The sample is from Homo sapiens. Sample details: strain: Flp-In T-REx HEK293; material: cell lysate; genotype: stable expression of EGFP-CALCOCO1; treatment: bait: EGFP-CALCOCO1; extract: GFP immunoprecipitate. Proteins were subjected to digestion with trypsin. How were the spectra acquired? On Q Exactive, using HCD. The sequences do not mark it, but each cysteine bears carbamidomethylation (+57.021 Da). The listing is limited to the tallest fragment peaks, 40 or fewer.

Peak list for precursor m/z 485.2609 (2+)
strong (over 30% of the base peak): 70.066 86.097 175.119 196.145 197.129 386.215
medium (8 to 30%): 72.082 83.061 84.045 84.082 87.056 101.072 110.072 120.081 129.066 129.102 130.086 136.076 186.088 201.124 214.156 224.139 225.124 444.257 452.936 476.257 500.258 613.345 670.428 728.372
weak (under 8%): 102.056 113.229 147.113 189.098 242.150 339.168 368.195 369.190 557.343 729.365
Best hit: QLDLNPNR, high, 99%
Formula: C40H68N14O14 | Mass error: +3.4 ppm | From protein: Constitutive coactivator of PPAR-gamma-like protein 1 (FAM120A, Q9NZB2) | Precursor neutral mass: 968.507 Da
Identified fragments: 70.066 P immonium, 84.045 Q-NH3 immonium, 86.097 L/I immonium, 87.056 N immonium, 101.072 a1, 175.119 y1, 214.156 a2, 224.139 b2-H2O, 225.124 b2-NH3, 242.150 b2, 339.168 b3-H2O, 369.190 y3-NH3, 386.215 y3, 476.257 precursor-H2O++, 500.258 y4, 613.345 y5, 728.372 y6